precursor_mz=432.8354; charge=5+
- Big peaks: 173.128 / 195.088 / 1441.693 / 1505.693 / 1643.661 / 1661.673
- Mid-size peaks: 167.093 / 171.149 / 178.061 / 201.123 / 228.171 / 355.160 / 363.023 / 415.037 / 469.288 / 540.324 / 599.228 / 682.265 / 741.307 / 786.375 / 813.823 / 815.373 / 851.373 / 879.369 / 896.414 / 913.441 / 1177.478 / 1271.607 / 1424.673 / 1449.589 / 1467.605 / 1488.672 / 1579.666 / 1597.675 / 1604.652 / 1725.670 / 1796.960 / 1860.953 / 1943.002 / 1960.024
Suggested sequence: TVVKVKPHDKDAKM[+15.9949]KYQE
Reliability: fairly confident
Alternatives: -
PTMs: oxidation on M14 | Error: -0.1 ppm | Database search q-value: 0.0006 | Protein: Serine/threonine-protein phosphatase 5 (PPP5C, P53041) | Residues: 121-138 | Residues the ladder does not order: T1-V2, K4-K6, P7-D11, A12-E18
Fragment ions: 173.13 a2+ | 201.12 b2+ | 896.41 y7-NH3+ | 913.44 y7+ | 1441.69 y12-CH4SO+ | 1488.67 y12-NH3+ | 1505.69 y12+ | 1796.96 y15-CH4SO+ | 1860.95 y15+ | 1943.00 y16-NH3+ | 1960.02 y16+

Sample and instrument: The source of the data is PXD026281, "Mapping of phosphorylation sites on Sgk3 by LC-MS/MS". Species sampled: Homo sapiens. The study maps phosphorylation sites on recombinant human Sgk3 kinase purified from two expression hosts, insect Sf9 cells and human HEK 293T cells, to check stimulation loop, turn motif and hydrophobic motif phosphorylation. Each purified protein was digested with GluC and analysed by LC-MS/MS. The peptides come from proteins digested with Glu-C. The instrument was Q Exactive. Fragment peaks have been charge-reduced to 1+ wherever their charge could be determined.